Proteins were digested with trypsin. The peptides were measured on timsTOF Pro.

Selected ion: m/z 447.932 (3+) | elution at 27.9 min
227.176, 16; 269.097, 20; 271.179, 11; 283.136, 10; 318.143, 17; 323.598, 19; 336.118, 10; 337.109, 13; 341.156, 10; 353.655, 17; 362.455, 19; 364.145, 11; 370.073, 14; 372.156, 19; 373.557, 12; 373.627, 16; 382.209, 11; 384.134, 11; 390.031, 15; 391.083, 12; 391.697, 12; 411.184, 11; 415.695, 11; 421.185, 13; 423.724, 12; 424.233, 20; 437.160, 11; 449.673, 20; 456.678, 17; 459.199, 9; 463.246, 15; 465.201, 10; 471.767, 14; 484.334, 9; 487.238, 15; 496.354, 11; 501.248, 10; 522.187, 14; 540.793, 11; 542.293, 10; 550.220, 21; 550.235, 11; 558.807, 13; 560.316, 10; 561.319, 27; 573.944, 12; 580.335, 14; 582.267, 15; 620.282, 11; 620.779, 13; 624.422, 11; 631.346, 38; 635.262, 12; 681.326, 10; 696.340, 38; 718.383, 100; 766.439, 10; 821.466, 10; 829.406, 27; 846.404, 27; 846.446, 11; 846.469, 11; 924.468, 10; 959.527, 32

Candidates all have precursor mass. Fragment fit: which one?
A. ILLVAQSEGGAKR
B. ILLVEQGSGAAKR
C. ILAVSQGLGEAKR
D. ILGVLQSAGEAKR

D: ILGVLQSAGEAKR.

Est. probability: 0.99
What each peak is: 227.176 is b2, 423.724 is y8^2, 496.354 is b5, 560.316 is y5, 631.346 is y6, 718.383 is y7, 829.406 is y8-NH3, 846.446 is y8, 959.527 is y9